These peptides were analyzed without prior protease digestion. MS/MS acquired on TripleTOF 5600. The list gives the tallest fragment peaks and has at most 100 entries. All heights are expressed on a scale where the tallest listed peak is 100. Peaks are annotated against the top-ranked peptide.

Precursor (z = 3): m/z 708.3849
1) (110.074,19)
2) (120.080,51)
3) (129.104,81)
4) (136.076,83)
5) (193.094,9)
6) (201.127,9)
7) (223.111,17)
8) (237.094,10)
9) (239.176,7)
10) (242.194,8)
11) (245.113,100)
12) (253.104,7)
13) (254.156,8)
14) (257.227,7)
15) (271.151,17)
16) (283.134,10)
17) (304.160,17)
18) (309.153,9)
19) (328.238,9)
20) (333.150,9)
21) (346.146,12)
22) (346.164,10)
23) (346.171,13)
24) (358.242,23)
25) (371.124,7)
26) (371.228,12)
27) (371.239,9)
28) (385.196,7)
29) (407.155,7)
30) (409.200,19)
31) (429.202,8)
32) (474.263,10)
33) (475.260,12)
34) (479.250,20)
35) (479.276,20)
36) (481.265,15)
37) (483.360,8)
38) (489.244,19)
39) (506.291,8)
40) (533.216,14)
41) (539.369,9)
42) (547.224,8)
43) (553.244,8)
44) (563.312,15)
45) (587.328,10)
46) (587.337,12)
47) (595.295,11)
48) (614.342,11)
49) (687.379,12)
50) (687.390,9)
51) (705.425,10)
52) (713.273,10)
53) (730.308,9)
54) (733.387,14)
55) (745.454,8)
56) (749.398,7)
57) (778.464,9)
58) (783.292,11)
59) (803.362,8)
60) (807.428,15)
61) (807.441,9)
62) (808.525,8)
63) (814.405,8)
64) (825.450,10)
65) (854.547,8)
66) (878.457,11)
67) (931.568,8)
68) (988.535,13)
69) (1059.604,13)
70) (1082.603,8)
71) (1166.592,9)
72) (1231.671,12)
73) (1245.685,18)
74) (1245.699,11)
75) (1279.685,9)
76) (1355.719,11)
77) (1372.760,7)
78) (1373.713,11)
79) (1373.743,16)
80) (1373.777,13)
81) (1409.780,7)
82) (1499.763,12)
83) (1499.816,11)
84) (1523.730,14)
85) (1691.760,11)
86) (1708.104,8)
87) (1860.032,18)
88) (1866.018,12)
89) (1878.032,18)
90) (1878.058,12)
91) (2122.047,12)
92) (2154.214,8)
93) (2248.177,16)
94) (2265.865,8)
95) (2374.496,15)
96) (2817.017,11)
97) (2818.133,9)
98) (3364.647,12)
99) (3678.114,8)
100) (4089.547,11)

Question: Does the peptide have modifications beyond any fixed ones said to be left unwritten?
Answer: No, none to report.

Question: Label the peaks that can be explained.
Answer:
y2: 245.11
Imm-Y: 136.08
Imm-F: 120.08
b10: 1245.69
b12: 1373.74
y7: 807.43
y6-NH3: 733.39
b17(2+): 988.54
b3: 371.23
b12(2+): 687.38
y5: 587.34
y16: 1866.02
b12-H2O: 1355.72
b10-H2O(2+): 614.34
y8: 878.46
b14(2+): 825.45
y3: 346.16
y4: 474.26
b6(2+): 371.24
b7: 854.55
int. YLKT: 506.29
y10-NH3(2+): 553.24
int. DAGY: 407.16

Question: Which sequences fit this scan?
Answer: EKLLRTLFEDAGYLKTPE
Estimated confidence: 95%

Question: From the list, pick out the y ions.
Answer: y2, y3, y4, y5, y7, y8 and y16.